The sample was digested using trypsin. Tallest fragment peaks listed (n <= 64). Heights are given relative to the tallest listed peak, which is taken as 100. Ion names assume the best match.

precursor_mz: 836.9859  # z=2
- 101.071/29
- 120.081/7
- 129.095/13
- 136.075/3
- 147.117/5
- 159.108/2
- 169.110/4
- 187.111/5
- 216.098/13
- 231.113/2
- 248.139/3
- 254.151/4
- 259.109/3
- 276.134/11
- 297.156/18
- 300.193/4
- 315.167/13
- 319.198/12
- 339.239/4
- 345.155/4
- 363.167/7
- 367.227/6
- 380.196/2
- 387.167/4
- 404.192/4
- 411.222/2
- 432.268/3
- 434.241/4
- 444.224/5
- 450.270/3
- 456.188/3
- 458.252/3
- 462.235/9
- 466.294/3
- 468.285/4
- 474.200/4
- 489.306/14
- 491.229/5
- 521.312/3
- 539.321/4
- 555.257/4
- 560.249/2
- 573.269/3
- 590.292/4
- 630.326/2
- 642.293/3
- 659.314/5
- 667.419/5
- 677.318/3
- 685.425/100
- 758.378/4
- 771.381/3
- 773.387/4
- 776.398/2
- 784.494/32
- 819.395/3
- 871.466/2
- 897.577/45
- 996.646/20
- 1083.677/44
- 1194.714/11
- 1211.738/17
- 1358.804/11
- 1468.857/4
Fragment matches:
  319.198 y3+ +TAK
  489.306 y5+ +GI
  685.425 y7+ +PV
  784.494 y8+ +V
  897.577 y9+ +I
  996.646 y10+ +V
  1083.677 y11+ +S
  1211.738 y12+ +Q
  1358.804 y13+ +F
  315.167 b3+ +VSQ
  462.235 b4+ +F
  590.292 b5+ +Q
  776.398 b7+ +SV
  667.419 y7-H2O+
  1194.714 y12-NH3+
  1468.857 y14-H2O+
  297.156 b3-H2O+
  444.224 b4-H2O+
  573.269 b5-NH3+
  659.314 b6-H2O+
  758.378 b7-H2O+
  871.466 b8-H2O+
  434.241 a4+
  216.098 int(SQ)
  248.139 int(QF-CO)
  254.151 int(PVG)
  276.134 int(QF)
  300.193 int(SVI)
  345.155 int(SQF-H2O)
  363.167 int(SQF)
  404.192 int(QFQ)
  468.285 int(PVGIT)
  491.229 int(SQFQ)
  539.321 int(PVGITA)
  101.071 imm Q
  120.081 imm F
Putative peptide: VSQFQSVIVPVGITAK, probability 99%
Monoisotopic mass: 1671.9560 Da; Mass error: +0.8 ppm; Bonds covered: 9 of 15; Precursor neutral mass: 1671.957 Da; Order not shown by the fragments: V1-Q3, P10-V11, G12-I13, T14-K16